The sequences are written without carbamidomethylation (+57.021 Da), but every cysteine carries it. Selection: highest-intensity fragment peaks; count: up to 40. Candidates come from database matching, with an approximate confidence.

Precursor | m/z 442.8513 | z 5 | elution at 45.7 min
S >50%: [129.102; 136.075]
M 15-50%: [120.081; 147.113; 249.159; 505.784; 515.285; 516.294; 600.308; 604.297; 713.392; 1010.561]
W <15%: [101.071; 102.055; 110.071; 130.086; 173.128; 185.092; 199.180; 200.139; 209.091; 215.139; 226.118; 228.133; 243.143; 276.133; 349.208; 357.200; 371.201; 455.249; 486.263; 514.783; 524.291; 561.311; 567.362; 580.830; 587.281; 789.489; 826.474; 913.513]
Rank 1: AKFQELLNKQPSLLNHTTK
Reliability: confident, 99%
Modifications: none | Formula: C99H164N28O29 | Calculated monoisotopic mass: 2209.2219 Da | Intensity explained: 52% | Backbone bonds with an ion: 9 of 18 | Source protein: T-complex protein 11 homolog (TCP11, Q8WWU5) | Species: Homo sapiens | Observed mass: 2209.220 Da | Residues whose order the peaks leave open: A1-K2, F3-Q10
Ion assignments: y1 (147.113) | y3 (349.208) | y4 (486.263) | y5 (600.308) | y6 (713.392) | y6²⁺ (357.200) | y7 (826.474) | y8 (913.513) | y9 (1010.561) | y9²⁺ (505.784) | b2 (200.139) | y1-H2O (129.102) | y1-NH3 (130.086) | b5-NH3 (587.281) | int(NKQ) (371.201) | imm. Q (101.071) | imm. E (102.055) | imm. H (110.071) | imm. F (120.081)

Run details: The sample was sourced from Homo sapiens. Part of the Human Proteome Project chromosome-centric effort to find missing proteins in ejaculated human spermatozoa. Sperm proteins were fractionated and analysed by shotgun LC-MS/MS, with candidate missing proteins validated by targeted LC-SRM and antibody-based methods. Recorded for this sample: material: ejaculated spermatozoa. Proteolysis: trypsin. Fragmentation mode: HCD.